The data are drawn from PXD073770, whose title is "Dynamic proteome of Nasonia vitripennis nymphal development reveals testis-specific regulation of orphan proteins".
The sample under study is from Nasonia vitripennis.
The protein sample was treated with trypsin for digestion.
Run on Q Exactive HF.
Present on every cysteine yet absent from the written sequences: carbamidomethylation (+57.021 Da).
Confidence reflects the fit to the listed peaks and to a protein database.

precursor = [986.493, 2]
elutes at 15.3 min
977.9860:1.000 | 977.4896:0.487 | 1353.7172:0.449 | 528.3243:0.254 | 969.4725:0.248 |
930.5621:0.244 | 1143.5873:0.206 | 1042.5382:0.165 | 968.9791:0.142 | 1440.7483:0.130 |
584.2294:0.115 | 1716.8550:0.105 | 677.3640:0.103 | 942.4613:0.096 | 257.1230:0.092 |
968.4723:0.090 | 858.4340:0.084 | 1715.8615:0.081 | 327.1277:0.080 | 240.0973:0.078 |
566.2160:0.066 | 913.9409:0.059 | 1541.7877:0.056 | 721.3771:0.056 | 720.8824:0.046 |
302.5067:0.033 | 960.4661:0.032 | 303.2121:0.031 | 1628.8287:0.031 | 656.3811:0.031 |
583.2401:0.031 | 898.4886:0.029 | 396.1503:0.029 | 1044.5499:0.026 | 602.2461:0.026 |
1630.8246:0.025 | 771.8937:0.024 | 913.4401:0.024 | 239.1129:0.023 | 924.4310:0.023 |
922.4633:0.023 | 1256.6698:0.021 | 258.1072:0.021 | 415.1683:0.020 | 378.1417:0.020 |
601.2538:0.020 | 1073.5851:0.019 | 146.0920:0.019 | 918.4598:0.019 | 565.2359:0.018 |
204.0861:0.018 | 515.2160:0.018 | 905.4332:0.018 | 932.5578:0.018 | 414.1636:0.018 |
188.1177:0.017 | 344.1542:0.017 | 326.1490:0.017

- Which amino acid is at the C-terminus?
  Lysine, symbol K.

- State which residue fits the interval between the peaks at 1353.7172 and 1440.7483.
  The step is 87.0311; serine (S) has residue mass 87.0320 and matches it.

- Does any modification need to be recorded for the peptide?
  None.

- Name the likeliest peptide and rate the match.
  * QQSSTSPITGSNQQPQRK - high, 99%

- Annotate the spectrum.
  239.1129 (b2-18); 240.0973 (b2-17); 257.1230 (b2); 303.2121 (y2); 326.1490 (b3-18); 327.1277 (b3-17); 344.1542 (b3); 414.1636 (b4-17); 528.3243 (y4); 601.2538 (b6-18); 602.2461 (b6-17); 656.3811 (y5); 677.3640 (y12^2+); 720.8824 (y13^2+); 858.4340 (y16^2+); 898.4886 (y7); 913.4401 (b17^2+); 913.9409 (y17-17^2+); 922.4633 (y17^2+); 977.4896 (precursor-18^2+); 977.9860 (precursor-17^2+); 1042.5382 (y9); 1143.5873 (y10); 1256.6698 (y11); 1353.7172 (y12); 1440.7483 (y13); 1541.7877 (y14); 1628.8287 (y15); 1715.8615 (y16); 1716.8550 (y16 iso1)

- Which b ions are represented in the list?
  b2, b3 and b17.

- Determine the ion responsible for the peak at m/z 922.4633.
  The annotation at m/z 922.4633 is y17^2+, which stands for the last 17 residues (QSSTSPITGSNQQPQRK), charge 2+.